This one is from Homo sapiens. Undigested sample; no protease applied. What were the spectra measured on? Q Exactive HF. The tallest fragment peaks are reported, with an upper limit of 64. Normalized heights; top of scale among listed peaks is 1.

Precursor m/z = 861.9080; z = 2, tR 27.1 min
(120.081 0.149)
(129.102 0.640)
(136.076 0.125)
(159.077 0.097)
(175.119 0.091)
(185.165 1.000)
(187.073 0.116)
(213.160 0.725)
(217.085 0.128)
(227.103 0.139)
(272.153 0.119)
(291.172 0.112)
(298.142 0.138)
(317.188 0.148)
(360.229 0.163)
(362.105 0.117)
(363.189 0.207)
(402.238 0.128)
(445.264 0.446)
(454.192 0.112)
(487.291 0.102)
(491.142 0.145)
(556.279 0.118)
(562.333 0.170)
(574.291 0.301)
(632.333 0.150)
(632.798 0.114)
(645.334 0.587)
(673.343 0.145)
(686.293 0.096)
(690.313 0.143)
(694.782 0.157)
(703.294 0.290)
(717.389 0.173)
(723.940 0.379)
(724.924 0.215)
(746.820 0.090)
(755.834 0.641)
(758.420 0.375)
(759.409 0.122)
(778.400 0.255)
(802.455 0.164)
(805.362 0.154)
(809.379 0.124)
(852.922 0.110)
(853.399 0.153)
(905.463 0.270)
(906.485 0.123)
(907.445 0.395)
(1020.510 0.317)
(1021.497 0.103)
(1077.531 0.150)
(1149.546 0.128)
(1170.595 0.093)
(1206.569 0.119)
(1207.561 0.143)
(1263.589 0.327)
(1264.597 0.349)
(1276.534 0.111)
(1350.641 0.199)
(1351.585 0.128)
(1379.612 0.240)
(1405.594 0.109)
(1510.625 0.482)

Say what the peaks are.
y3+ +KES 363.189
y7+ 778.400
y8+ +E 907.445
y9+ +I 1020.510
y10+ +E 1149.546
y11+ +D 1264.597
y11++ 632.798
y12+ +D 1379.612
y12++ 690.313
y13++ +M 755.834
y14++ +V 805.362
b2+ +LV 213.160
b6+ 703.294
b14++ 809.379
y2-H2O+ 217.085
y6-H2O+ 673.343
y13-H2O++ 746.820
a2+ 185.165
prec-NH3++ 853.399
int(MDDE) 491.142

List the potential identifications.
LVMDDEIESEAKKES (confidence 0.99)

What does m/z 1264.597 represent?
The peak at m/z 1264.597 belongs to y11+, i.e. the last 11 residues (DEIESEAKKES), charge 1+.

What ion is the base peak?
Peak at m/z 185.165, assigned a2+: the first 2 residues (LV), charge 1+, minus CO.